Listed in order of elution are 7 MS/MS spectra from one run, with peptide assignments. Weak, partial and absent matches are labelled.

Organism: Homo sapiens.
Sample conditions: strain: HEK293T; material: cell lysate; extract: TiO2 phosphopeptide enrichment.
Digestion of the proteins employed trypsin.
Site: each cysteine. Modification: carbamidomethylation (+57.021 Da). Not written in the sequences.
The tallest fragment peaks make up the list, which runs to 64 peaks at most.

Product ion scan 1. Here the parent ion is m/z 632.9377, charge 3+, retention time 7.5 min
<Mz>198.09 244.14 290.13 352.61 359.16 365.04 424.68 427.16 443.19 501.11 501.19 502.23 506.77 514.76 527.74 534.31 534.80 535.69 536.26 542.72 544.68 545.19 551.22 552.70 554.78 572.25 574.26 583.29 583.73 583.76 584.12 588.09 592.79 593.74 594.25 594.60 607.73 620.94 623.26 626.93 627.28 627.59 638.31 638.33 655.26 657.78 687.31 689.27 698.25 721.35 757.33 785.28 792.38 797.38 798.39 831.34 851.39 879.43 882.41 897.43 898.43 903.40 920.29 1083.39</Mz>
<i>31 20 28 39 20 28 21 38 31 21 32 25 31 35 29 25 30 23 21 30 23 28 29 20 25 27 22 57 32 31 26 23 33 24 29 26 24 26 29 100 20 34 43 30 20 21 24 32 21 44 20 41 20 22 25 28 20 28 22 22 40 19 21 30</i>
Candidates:
  SRTGS(+79.97)ESSQTGTSTTSSR: very low
  S(+79.97)RTGSESSQTGTSTTSSR: very low
  SRT(+79.97)GSESSQTGTSTTSSR: very low
Assigned peaks for the first candidate: b2 at 244.14 | b10-H3PO4++ at 502.23 | b10++ at 551.22 | precursor-H2O+++ at 626.93 | y6 at 638.31 | b7-H3PO4 at 687.31 | b6 at 698.25 | y7-H2O at 721.35 | b7 at 785.28 | y9-H2O at 879.43 | y9 at 897.43 | b10-H2O at 1083.39

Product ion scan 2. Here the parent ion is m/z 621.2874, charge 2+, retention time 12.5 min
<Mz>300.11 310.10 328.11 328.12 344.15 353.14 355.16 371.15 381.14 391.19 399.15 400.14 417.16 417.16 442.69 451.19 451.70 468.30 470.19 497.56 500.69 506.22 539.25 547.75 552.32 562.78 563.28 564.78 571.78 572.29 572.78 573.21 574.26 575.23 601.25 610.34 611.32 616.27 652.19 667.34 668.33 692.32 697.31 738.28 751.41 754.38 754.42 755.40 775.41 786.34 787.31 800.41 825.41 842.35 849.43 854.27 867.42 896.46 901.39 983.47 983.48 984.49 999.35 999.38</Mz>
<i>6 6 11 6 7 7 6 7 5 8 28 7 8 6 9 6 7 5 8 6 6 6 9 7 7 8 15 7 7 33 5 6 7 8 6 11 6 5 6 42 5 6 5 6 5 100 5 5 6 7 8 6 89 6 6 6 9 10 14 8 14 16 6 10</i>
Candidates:
  EESAASGGAAYTK: fairly high
PTMs: none; Calculated monoisotopic mass: 1240.5572 Da; Intensity explained: 47%; Residues whose order the peaks leave open: G7-K13
Assigned peaks: b3-H2O at 328.11 | b4-H2O at 399.15 | b4 at 417.16 | b5-H2O at 470.19 | y12-H2O++ at 547.75 | b6 at 575.23 | y7 at 667.34 | y8 at 754.38 | y9 at 825.41 | y10 at 896.46 | y11 at 983.48 | y11 M+1 at 984.49

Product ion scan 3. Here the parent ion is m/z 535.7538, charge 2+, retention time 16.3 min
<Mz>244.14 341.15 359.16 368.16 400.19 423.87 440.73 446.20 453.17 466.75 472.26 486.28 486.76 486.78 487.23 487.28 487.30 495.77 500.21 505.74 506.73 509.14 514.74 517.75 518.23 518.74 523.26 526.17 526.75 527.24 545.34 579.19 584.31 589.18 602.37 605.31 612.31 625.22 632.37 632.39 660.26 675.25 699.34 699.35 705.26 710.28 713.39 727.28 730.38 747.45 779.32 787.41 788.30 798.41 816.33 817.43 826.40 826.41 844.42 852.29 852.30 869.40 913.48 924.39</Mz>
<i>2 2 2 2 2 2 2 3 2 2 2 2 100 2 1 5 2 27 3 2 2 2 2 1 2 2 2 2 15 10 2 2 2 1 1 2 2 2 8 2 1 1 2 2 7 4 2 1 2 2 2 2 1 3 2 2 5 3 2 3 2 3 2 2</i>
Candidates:
  RS(+79.97)DSAISVR: medium
  RSDS(+79.97)AISVR: very low
Assigned peaks for the first candidate: b3-H3PO4 at 341.15 | precursor-H3PO4++ at 486.76 | b4-NH3 at 509.14 | b4 at 526.17 | precursor-H2O++ at 526.75 | precursor-NH3++ at 527.24 | y5 at 545.34 | b5-H2O at 579.19 | b6-H3PO4 at 612.31 | y6 at 632.37 | b7-H3PO4 at 699.34 | b6 at 710.28 | y7-NH3 at 730.38 | b7-H2O at 779.32 | b8-H3PO4 at 798.41

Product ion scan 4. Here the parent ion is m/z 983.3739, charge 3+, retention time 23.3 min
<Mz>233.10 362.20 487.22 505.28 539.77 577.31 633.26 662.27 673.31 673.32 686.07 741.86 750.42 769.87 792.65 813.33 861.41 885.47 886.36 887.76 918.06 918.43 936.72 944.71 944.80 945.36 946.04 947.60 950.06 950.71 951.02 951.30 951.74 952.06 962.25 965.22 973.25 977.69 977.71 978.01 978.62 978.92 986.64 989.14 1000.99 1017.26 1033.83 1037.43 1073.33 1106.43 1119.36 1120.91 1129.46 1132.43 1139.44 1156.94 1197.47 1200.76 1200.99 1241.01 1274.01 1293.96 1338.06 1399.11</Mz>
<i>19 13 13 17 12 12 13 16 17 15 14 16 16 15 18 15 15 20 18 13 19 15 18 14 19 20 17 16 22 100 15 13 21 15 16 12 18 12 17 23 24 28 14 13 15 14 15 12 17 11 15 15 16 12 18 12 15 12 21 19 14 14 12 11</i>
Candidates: unidentified

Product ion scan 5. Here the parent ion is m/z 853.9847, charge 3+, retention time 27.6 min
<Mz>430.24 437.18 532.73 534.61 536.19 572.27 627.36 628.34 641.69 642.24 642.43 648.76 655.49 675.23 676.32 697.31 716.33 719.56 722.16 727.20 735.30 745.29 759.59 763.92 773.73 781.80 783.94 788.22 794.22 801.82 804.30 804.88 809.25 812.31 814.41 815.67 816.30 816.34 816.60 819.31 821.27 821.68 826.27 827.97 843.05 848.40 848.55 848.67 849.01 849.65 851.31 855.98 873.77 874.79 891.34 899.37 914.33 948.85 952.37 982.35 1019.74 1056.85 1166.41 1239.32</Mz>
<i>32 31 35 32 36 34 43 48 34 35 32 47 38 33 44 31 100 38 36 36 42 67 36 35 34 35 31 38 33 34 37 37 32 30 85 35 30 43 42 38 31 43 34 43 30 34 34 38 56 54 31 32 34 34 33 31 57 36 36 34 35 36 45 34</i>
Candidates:
  GRSSES(+79.97)SCGVDGDY(+79.97)EDAELNPR: very low
  GRSS(+79.97)ESSCGVDGDY(+79.97)EDAELNPR: very low
  GRSSESS(+79.97)CGVDGDY(+79.97)EDAELNPR: very low
  GRS(+79.97)SESSCGVDGDY(+79.97)EDAELNPR: very low
Assigned peaks for the first candidate: y5 at 628.34 | y10-H2O++ at 642.24 | b14++ at 809.25 | y7 at 814.41 | b15++ at 873.77 | b18-H3PO4++ at 982.35

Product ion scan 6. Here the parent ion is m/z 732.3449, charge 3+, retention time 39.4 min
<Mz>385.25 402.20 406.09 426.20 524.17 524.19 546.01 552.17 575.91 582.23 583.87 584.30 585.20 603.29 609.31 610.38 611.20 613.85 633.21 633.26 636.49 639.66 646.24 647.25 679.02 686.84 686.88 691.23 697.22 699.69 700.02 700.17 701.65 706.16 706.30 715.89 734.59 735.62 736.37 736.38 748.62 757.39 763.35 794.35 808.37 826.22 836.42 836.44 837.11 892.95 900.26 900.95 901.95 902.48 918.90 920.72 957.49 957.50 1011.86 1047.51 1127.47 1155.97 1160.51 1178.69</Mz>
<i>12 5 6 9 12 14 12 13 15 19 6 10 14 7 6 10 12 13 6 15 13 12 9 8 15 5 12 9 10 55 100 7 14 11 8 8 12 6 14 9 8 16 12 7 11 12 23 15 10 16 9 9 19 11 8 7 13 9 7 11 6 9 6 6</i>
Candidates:
  NS(+79.97)LESISSIDRELSPEGPGK: fairly high
PTMs: phosphorylation on S2; Calculated monoisotopic mass: 2194.0155 Da; Intensity explained: 34%; Residues whose order the peaks leave open: N1-S2, S7-E12, L13-S14, P15-K20
Assigned peaks: b4-H3PO4 at 426.20 | b4 at 524.17 | y6 at 584.30 | b5 at 611.20 | b11-NH3++ at 633.26 | precursor-H3PO4+++ at 699.69 | precursor-H3PO4+++ M+1 at 700.02 | b12++ at 706.30 | y14++ at 736.38 | y16++ at 836.42 | y17++ at 900.95 | y18++ at 957.49

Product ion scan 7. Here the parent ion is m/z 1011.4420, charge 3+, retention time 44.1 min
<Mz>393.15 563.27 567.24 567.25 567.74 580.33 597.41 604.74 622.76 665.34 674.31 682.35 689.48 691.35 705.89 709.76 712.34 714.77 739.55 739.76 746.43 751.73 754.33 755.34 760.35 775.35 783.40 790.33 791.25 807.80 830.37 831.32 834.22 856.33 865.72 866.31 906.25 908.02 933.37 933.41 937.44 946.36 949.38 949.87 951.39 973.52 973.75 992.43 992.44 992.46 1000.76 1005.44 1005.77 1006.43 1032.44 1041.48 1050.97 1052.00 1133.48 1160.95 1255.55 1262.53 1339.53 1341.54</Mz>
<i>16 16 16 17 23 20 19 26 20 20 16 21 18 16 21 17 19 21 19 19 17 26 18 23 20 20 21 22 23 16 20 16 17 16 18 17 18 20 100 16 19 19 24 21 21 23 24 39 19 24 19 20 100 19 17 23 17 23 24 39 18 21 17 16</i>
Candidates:
  QLIIEDPYYGNDSDFETVY(+79.97)QQCVR: fairly high
PTMs: phosphorylation on Y19; Calculated monoisotopic mass: 3031.2947 Da; Intensity explained: 29%; Residues whose order the peaks leave open: Q1-I3, I4-D6, P7-Y9, G10-F15, Y19-R24
Assigned peaks: y8++ at 567.24 | b5-NH3 at 580.33 | y9-H2O++ at 622.76 | y6 at 933.37 | y15++ at 949.38 | precursor-H2O+++ at 1005.44 | precursor-NH3+++ at 1005.77 | y7 at 1032.44 | y8 at 1133.48 | y18++ at 1160.95 | y9 at 1262.53 | y21++ at 1339.53